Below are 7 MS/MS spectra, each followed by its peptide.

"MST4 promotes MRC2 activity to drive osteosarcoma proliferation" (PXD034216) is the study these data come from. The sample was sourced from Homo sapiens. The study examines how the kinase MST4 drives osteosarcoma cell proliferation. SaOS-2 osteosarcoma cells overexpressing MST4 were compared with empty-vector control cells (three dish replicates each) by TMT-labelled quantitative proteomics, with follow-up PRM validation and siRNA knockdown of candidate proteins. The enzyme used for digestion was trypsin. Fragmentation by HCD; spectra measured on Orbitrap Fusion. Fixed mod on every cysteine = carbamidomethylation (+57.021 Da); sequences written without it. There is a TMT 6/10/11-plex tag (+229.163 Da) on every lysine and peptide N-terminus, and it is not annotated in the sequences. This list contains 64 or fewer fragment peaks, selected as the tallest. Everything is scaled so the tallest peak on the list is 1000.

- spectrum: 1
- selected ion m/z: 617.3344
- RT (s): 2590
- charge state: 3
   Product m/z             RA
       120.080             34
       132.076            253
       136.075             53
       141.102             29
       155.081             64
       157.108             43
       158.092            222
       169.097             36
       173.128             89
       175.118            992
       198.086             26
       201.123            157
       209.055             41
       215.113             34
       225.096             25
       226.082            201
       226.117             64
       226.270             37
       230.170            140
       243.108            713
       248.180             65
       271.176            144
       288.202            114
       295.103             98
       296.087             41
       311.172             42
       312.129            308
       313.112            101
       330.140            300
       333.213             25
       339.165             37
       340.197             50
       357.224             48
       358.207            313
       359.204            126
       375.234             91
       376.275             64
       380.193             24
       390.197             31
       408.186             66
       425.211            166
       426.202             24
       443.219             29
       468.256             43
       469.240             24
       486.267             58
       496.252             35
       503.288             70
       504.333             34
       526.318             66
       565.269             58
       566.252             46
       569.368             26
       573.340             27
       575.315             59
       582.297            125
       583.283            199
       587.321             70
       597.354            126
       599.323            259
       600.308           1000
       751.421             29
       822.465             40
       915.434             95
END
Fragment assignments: y1-18 157.108, y1-17 158.092, y1 175.118, internal-APG 226.117, tag ion 230.170, internal-APAA 311.172, y3 359.204, b4 526.318, b5 597.354, b7 751.421, b8 822.465, y8 915.434
Putative peptide: GAPAAPGALPALCDPSR
Assignment confidence: fairly high, 90%

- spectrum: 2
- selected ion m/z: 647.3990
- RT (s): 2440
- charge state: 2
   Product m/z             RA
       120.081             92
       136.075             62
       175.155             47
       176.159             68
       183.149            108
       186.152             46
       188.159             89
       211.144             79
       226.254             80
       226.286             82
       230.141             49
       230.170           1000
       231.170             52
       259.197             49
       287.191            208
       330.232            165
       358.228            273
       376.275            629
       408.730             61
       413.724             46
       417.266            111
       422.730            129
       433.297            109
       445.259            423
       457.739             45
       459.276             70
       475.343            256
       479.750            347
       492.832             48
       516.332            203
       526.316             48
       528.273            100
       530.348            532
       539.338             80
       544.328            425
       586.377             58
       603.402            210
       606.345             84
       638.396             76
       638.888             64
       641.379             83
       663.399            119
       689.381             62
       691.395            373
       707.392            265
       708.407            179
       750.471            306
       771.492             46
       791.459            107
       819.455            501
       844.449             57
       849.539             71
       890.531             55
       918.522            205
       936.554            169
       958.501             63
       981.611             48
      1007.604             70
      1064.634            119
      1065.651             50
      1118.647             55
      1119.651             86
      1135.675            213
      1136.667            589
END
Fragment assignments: imm. F 120.081, tag ion 230.170, a1 259.197, b1 287.191, a2 330.232, b2 358.228, y1 376.275, a3 417.266, b3 445.259, y2 475.343, a4 516.332, b4-18 526.316, b4 544.328, y3-17 586.377, y3 603.402, precursor-18(2+) 638.396, precursor-17(2+) 638.888, a5 663.399, b5 691.395, y4 750.471, a6 791.459, b6 819.455, y5 849.539, a7 890.531, b7 918.522, y7 1007.604
Putative peptide: GASVFQVK
Assignment confidence: high, 99%

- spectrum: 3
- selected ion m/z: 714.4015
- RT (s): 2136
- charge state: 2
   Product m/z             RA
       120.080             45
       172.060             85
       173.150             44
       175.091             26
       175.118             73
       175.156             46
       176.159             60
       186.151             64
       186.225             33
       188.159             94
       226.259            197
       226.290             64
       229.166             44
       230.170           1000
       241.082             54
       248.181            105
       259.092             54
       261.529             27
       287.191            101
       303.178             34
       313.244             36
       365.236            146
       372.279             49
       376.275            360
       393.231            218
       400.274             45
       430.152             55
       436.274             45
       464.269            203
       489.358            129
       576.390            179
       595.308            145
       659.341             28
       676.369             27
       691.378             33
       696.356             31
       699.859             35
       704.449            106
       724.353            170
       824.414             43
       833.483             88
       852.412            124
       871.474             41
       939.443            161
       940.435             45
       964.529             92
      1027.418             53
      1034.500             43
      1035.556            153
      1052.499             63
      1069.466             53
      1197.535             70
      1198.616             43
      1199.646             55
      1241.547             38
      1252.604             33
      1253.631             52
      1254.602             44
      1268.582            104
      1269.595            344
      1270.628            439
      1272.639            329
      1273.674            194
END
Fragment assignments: tag ion 230.170, a1 365.236, y1 376.275, b1 393.231, a2 436.274, b2 464.269, y2 489.358, y3 576.390, b3 595.308, a4 696.356, y4 704.449, b4 724.353, a5 824.414, y5 833.483, b5 852.412, b6 939.443, y6 964.529, y7 1035.556
Putative peptide: YAMEQSIK
Assignment confidence: high, 99%

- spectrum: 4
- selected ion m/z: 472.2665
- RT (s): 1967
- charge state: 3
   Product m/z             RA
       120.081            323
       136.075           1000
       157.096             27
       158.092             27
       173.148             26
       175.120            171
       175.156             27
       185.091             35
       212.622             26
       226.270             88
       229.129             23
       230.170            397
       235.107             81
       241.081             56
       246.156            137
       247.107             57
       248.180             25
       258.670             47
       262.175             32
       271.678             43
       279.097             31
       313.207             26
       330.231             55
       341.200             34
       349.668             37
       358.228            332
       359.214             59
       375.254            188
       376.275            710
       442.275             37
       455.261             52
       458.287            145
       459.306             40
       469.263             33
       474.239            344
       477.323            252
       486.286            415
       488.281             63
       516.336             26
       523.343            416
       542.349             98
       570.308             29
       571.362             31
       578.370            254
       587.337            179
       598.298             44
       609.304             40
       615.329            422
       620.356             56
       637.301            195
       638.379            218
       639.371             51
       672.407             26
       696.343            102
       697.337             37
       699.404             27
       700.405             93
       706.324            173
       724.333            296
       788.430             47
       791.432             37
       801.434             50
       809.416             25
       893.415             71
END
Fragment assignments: imm. Y 136.075, tag ion 230.170, b1 359.214, y1 376.275, b2 474.239, y2 477.323, y3 578.370, a3 609.304, b3 637.301, a4 696.343, b4-18 706.324, b4 724.333
Putative peptide: EDYSITTK
Assignment confidence: high, 99%

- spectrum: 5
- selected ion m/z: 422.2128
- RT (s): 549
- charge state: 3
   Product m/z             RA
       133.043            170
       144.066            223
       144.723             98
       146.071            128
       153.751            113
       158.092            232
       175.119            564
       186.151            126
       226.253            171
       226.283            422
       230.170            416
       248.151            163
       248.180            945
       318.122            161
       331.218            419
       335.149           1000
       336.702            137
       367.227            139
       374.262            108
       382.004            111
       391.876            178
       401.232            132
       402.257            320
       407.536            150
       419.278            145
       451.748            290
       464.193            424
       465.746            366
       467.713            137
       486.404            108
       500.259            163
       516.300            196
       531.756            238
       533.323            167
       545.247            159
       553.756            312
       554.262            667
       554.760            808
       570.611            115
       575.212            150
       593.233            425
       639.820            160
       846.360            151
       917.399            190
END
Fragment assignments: imm. C(cam) 133.043, y1-17 158.092, y1 175.119, tag ion 230.170, y2-17 318.122, b1 331.218, y2 335.149, b4(2+) 336.702, a2 374.262, b5(2+) 401.232, b2 402.257, y3 464.193, b6(2+) 465.746, y7(2+) 467.713, b3 516.300, y4 593.233, y6-17 846.360, y7-17 917.399
Putative peptide: TANREECR
Assignment confidence: high, 99%

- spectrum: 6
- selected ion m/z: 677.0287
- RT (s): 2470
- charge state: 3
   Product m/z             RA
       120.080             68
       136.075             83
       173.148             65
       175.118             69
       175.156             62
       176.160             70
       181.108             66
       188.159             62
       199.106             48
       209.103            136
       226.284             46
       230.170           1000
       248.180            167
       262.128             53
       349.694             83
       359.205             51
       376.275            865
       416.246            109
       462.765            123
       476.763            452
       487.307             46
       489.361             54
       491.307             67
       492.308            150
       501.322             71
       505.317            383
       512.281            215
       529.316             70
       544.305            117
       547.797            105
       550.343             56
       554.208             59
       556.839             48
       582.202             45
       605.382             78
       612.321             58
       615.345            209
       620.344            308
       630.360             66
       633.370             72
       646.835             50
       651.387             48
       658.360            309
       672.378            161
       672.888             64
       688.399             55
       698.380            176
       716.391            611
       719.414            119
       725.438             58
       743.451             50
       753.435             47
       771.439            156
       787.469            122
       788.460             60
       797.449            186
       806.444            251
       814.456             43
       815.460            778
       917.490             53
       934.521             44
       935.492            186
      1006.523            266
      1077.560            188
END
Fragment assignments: internal-HA-28 181.108, internal-HA 209.103, tag ion 230.170, y1 376.275, b1 416.246, b6(2+) 476.763, y2-18 487.307, y2 505.317, b7(2+) 512.281, b2 544.305, b8(2+) 547.797, b9(2+) 612.321, b3 615.345, y3 620.344, b10-18(2+) 646.835, a4 688.399, b4-18 698.380, b4 716.391, y4 719.414, a5 787.469, b5-18 797.449, y5 806.444, b5 815.460, y6 935.492, y7 1006.523, y8 1077.560
Putative peptide: WQATVHAAESVDEK
Assignment confidence: high, 99%

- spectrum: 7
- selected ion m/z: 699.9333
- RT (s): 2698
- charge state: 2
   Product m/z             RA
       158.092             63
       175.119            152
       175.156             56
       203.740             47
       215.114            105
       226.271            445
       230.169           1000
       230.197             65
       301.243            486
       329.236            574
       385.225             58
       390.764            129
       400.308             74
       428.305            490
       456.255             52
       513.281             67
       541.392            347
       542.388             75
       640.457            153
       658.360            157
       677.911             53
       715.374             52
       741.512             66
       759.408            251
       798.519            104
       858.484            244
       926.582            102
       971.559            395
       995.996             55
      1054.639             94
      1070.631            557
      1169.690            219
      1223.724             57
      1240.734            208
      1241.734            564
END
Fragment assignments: y1-17 158.092, y1 175.119, y2-17 215.114, tag ion 230.169, a1 301.243, b1 329.236, y4-17 385.225, a2 400.308, b2 428.305, y5-17 456.255, y6-17 513.281, b3 541.392, b4 640.457, y8 658.360, b5 741.512, y9 759.408, b6 798.519, y10 858.484, b8 926.582, y11 971.559, b10 1054.639, y12 1070.631
Putative peptide: VVLVTGAGAGLGR
Assignment confidence: high, 99%